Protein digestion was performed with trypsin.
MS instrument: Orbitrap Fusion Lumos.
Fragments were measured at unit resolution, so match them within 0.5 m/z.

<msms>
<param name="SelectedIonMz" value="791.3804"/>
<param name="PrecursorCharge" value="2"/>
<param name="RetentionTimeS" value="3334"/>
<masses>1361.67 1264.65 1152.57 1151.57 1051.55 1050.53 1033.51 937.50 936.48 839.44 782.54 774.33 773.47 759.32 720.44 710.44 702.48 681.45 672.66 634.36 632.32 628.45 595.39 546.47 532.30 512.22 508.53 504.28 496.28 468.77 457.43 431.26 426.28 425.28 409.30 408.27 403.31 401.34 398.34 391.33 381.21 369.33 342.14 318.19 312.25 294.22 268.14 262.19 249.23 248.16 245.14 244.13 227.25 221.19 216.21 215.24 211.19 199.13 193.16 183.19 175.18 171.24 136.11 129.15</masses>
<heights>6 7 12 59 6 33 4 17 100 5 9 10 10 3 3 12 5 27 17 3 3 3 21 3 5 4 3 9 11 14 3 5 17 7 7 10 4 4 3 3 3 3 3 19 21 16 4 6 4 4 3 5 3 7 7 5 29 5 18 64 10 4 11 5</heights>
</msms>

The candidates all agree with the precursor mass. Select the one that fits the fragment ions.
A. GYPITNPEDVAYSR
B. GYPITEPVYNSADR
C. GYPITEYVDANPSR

The peptide is GYPITNPEDVAYSR (A).

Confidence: confident, 99%
Labelled peaks: immonium Y (136.11), y1 (175.18), a2 (193.16), b2 (221.19), y2-H2O (244.13), y2 (262.19), b3 (318.19), a4 (403.31), y3-NH3 (408.27), y3 (425.28), b4 (431.26), y8(2+) (468.77), y4 (496.28), a5 (504.28), b5 (532.30), y5 (595.39), b6-H2O (628.45), y12(2+) (681.45), y6 (710.44), p-H2O(2+) (782.54), y7 (839.44), y8 (936.48), y8 13C (937.50), y9-NH3 (1033.51), y9 (1050.53), y9 13C (1051.55), y10 (1151.57), y10 13C (1152.57), y11 (1264.65), y12 (1361.67)